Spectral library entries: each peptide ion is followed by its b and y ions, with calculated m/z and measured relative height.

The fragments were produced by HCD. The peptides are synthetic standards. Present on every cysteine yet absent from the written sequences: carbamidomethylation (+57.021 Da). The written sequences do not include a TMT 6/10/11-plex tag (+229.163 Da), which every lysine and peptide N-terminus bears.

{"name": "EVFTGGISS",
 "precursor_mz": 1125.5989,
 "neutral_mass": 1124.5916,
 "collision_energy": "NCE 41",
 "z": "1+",
 "peakList": [[359.213, 100, "b1"], [458.281, 41, "b2"], [605.350, 18, "b3"], [706.397, 6, "b4"], [763.419, 8, "b5"], [820.440, 8, "b6"]]}

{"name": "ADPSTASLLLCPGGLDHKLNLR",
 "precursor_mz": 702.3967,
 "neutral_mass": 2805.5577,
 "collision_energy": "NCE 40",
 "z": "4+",
 "peakList": [[175.119, 18, "y1"], [288.203, 4, "y2"], [301.207, 5, "b1"], [402.246, 3, "y3"], [416.234, 54, "b2"], [436.798, 3, "y5^2"], [451.272, 1, "y10^3"], [483.623, 5, "y11^3"], [505.327, 58, "y6^2"], [513.287, 4, "b3"], [515.330, 5, "y4"], [562.841, 6, "y7^2"], [600.319, 19, "b4"], [619.383, 2, "y8^2"], [647.893, 9, "y9^2"], [676.404, 21, "y10^2"], [701.367, 15, "b5"], [702.740, 11, "y17^3"], [724.930, 100, "y11^2"], [772.404, 13, "b6"], [804.946, 32, "y12^2"], [859.436, 40, "b7"], [861.488, 18, "y13^2"], [872.588, 4, "y5"], [918.030, 7, "y14^2"], [972.520, 29, "b8"], [1009.647, 15, "y6"], [1085.604, 10, "b9"], [1124.674, 4, "y7"], [1198.688, 3, "b10"], [1351.801, 4, "y10"], [1448.854, 11, "y11"]]}

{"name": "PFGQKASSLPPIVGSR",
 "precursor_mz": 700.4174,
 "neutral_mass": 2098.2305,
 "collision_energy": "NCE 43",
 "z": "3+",
 "peakList": [[175.119, 80, "y1"], [262.151, 11, "y2"], [314.692, 7, "y6^2"], [319.172, 27, "y3"], [327.223, 3, "b1"], [363.219, 13, "y7^2"], [418.241, 29, "y4"], [474.291, 22, "b2"], [508.818, 35, "b5^2"], [531.325, 22, "y5"], [544.337, 18, "b6^2"], [587.853, 37, "b7^2"], [628.378, 36, "y6"], [631.369, 100, "b8^2"], [659.371, 19, "b4"], [687.911, 60, "b9^2"], [720.940, 7, "y12^2"], [725.430, 93, "y7"], [736.437, 6, "b10^2"], [813.480, 12, "y14^2"], [838.515, 10, "y8"], [841.506, 4, "b12^2"], [887.015, 4, "y15^2"], [925.547, 13, "y9"], [963.067, 4, "b15^2"], [1012.579, 15, "y10"], [1083.616, 17, "y11"], [1174.698, 4, "b7"], [1261.730, 3, "b8"]]}

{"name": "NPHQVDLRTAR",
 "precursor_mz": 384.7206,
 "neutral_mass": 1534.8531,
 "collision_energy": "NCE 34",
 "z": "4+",
 "peakList": [[175.119, 6, "y1"], [246.156, 2, "y2"], [252.156, 1, "y4^2"], [289.666, 6, "b3^2"], [308.698, 100, "y5^2"], [344.213, 24, "b1"], [347.204, 7, "y3"], [353.695, 16, "b4^2"], [366.212, 3, "y6^2"], [403.230, 3, "b5^2"], [415.746, 6, "y7^2"], [441.266, 10, "b2"], [460.743, 13, "b6^2"], [479.775, 17, "y8^2"], [548.305, 3, "y9^2"], [578.325, 9, "b3"]]}

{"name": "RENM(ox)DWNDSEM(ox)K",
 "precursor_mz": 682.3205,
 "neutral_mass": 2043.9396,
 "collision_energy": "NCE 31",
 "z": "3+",
 "peakList": [[193.639, 2, "b1^2"], [258.161, 5, "b2^2"], [262.159, 2, "y2^2"], [315.182, 4, "b3^2"], [326.681, 1, "y3^2"], [370.197, 2, "y4^2"], [376.276, 17, "y1"], [386.271, 2, "b1"], [388.700, 2, "b4^2"], [427.710, 1, "y5^2"], [446.213, 100, "b5^2"], [484.731, 2, "y6^2"], [515.314, 1, "b2"], [523.311, 16, "y2"], [539.253, 8, "b6^2"], [577.771, 1, "y7^2"], [596.274, 17, "b7^2"], [652.354, 12, "y3"], [653.788, 85, "b8^2"], [697.304, 9, "b9^2"], [739.386, 37, "y4"], [761.825, 15, "b10^2"], [835.343, 3, "b11^2"], [854.413, 11, "y5"], [891.419, 5, "b5"], [968.456, 7, "y6"], [1077.499, 2, "b6"], [1154.535, 22, "y7"], [1191.541, 2, "b7"], [1306.568, 2, "b8"]]}

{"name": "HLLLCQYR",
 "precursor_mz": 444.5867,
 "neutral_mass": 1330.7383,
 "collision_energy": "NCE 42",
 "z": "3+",
 "peakList": [[175.119, 17, "y1"], [184.118, 8, "b1^2"], [240.660, 3, "b2^2"], [297.202, 1, "b3^2"], [338.182, 7, "y2"], [367.229, 100, "b1"], [466.241, 6, "y3"], [480.313, 35, "b2"], [593.397, 6, "b3"], [626.271, 14, "y4"], [739.356, 8, "y5"], [852.440, 1, "y6"]]}

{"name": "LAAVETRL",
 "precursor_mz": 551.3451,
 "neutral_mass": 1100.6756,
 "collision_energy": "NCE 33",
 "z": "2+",
 "peakList": [[132.102, 13, "y1"], [288.203, 5, "y2"], [343.254, 33, "b1"], [389.251, 98, "y3"], [414.291, 22, "b2"], [485.328, 19, "b3"], [485.798, 38, "b7^2"], [584.397, 36, "b4"], [617.362, 7, "y5"], [688.399, 7, "y6"], [713.440, 100, "b5"], [759.436, 35, "y7"], [814.487, 6, "b6"]]}

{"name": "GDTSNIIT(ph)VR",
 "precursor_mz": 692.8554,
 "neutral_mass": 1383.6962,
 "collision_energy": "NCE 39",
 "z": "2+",
 "peakList": [[175.119, 83, "y1"], [274.187, 45, "y2"], [287.192, 17, "b1"], [402.219, 46, "b2"], [590.298, 16, "b4"], [704.341, 100, "b5"], [817.425, 47, "b6"], [930.509, 12, "b7"]]}

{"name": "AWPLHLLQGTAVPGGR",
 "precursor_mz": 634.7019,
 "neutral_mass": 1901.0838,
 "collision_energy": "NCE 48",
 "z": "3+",
 "peakList": [[175.119, 13, "y1"], [232.140, 1, "y2"], [289.162, 2, "y3"], [301.207, 47, "b1"], [329.188, 2, "y7^2"], [386.215, 38, "y4"], [417.745, 13, "b5^2"], [474.287, 3, "b6^2"], [485.283, 4, "y5"], [487.287, 100, "b2"], [556.320, 7, "y6"], [584.339, 25, "b3"], [657.368, 4, "y7"], [697.423, 88, "b4"], [714.389, 14, "y8"], [834.482, 3, "b5"], [842.448, 8, "y9"], [955.532, 10, "y10"], [1068.616, 4, "y11"]]}

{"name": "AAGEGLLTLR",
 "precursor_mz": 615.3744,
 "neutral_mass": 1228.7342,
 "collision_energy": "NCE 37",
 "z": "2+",
 "peakList": [[175.119, 89, "y1"], [288.203, 16, "y2"], [301.207, 41, "b1"], [372.244, 22, "b2"], [389.251, 7, "y3"], [429.266, 11, "b3"], [502.335, 6, "y4"], [558.308, 29, "b4"], [672.440, 41, "y6"], [728.414, 100, "b6"], [801.483, 5, "y7"], [841.498, 51, "b7"], [858.504, 28, "y8"], [929.541, 46, "y9"], [942.546, 31, "b8"]]}

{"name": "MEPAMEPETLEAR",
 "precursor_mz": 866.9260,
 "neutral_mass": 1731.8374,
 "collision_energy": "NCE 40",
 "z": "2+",
 "peakList": [[175.119, 82, "y1"], [246.156, 100, "y2"], [361.211, 95, "b1"], [375.199, 9, "y3"], [488.283, 11, "y4"], [490.253, 96, "b2"], [587.306, 18, "b3"], [589.330, 34, "y5"], [658.343, 62, "b4"], [718.373, 4, "y6"], [789.384, 35, "b5"], [815.426, 75, "y7"], [918.426, 52, "b6"], [944.468, 11, "y8"], [1015.479, 3, "b7"], [1075.509, 6, "y9"], [1144.522, 6, "b8"], [1146.546, 6, "y10"], [1243.599, 37, "y11"], [1245.569, 8, "b9"], [1372.641, 5, "y12"], [1558.733, 4, "b12"]]}

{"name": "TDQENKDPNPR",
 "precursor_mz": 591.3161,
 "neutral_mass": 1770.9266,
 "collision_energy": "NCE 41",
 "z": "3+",
 "peakList": [[175.119, 8, "y1"], [272.172, 11, "y2"], [331.218, 2, "b1"], [446.245, 15, "b2"], [483.267, 100, "y4"], [574.303, 4, "b3"], [587.827, 5, "b6^2"], [645.341, 52, "b7^2"], [663.852, 4, "y9^2"], [703.346, 3, "b4"], [750.888, 4, "b9^2"], [817.389, 2, "b5"]]}

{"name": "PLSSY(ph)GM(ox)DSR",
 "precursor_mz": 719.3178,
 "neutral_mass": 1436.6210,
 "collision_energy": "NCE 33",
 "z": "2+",
 "peakList": [[175.119, 33, "y1"], [262.151, 100, "y2"], [377.178, 3, "y3"], [440.307, 11, "b2"], [527.339, 4, "b3"], [614.371, 3, "b4"], [914.422, 2, "b6"], [998.328, 3, "y8"], [1061.458, 2, "b7"], [1176.485, 17, "b8"], [1263.517, 9, "b9"]]}